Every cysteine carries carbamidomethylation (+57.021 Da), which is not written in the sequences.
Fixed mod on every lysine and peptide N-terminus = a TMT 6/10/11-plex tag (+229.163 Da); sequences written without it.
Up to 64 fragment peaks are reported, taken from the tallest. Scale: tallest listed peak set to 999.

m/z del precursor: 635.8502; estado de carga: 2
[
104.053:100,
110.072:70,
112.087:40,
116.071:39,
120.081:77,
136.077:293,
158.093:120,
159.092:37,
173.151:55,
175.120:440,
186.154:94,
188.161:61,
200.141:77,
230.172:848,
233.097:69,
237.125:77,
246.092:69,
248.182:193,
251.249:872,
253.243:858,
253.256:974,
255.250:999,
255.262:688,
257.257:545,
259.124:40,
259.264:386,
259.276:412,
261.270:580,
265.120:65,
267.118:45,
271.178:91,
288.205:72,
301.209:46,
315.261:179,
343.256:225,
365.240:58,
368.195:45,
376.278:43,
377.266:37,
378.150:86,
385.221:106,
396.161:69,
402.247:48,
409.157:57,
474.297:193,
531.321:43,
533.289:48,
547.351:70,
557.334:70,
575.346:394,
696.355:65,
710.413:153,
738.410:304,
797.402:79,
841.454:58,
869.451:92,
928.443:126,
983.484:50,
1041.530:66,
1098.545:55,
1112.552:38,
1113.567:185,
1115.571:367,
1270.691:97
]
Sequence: LMTYMNLR, secure, 99%
Modifications: only the fixed ones
Mass error: +6.5 ppm
Intensity explained: 35%
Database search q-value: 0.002
Protein match: Ferritin (MGAL_10B013993, A0A8B6GD66)
Position in protein: 104-111
Protein's organism: Mytilus galloprovincialis
Neutral mass: 1269.686 Da
Peak annotations: 104.053 [M immonium], 112.087 [R-NH3 immonium], 136.077 [Y immonium], 158.093 [y1-NH3], 175.120 [y1], 230.172 [whole tag], 271.178 [y2-NH3], 288.205 [y2], 315.261 [a1], 343.256 [b1], 378.150 [internal-MTY-H2O], 385.221 [y3-NH3], 396.161 [internal-MTY], 402.247 [y3], 409.157 [internal-YMN], 474.297 [b2], 533.289 [y4], 547.351 [a3], 557.334 [b3-H2O], 575.346 [b3], 696.355 [y5], 710.413 [a4], 738.410 [b4], 797.402 [y6], 841.454 [a5], 869.451 [b5], 928.443 [y7], 1270.691 [p]

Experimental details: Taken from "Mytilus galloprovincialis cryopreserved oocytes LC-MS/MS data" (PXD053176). The analysed material came from Mytilus galloprovincialis. The peptides come from proteins digested with trypsin. Note that the instrument was LTQ Orbitrap Elite.